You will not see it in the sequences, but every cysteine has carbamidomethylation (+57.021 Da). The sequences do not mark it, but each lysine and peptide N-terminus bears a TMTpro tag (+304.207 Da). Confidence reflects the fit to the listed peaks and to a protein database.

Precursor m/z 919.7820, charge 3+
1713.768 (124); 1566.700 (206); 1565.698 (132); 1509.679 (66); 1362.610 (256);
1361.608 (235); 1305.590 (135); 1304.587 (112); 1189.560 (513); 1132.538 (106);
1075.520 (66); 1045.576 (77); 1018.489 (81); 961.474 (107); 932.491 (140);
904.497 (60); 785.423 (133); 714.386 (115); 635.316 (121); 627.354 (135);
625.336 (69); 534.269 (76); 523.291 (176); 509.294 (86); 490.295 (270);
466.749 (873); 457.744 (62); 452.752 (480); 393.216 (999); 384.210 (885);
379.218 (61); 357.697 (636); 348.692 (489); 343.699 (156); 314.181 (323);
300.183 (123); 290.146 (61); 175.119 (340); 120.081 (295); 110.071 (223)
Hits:
- ANHSAFLFGFGDGGGGPTQTMLDR, 0.99
PTMs: only the fixed ones
Elemental formula: C115[13C]7H182N32[15N]2O37S
Theoretical neutral mass: 2756.3301 Da
Mass error: -2.2 ppm
Intensity explained: 89%
Bond coverage: 19 of 23
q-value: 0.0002
Source protein: Alpha-mannosidase 2C1 (MAN2C1, Q9NTJ4)
Protein positions: 452-475
Measured neutral mass: 2756.324 Da
Fragment assignments: 110.071 immonium H | 120.081 immonium F | 175.119 y1 | 290.146 y2 | 314.181 b3^2 | 348.692 b4-H2O^2 | 357.697 b4^2 | 384.210 b5-H2O^2 | 393.216 b5^2 | 457.744 b6-H2O^2 | 466.749 b6^2 | 490.295 b2 | 523.291 b7^2 | 534.269 y4 | 625.336 b9^2 | 627.354 b3 | 635.316 y5 | 714.386 b4 | 785.423 b5 | 904.497 a6 | 932.491 b6 | 961.474 y8 | 1018.489 y9 | 1045.576 b7 | 1075.520 y10 | 1132.538 y11 | 1189.560 y12 | 1304.587 y13 | 1305.590 y13+i | 1361.608 y14 | 1362.610 y14+i | 1565.698 y16 | 1566.700 y16+i

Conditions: The origin of the sample is Homo sapiens. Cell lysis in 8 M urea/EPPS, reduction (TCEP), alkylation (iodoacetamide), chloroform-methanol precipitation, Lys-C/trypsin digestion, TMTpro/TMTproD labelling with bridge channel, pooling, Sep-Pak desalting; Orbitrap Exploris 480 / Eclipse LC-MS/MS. Conditions of this sample: material: cells. Proteolytic enzyme: trypsin. The fragments were produced by HCD.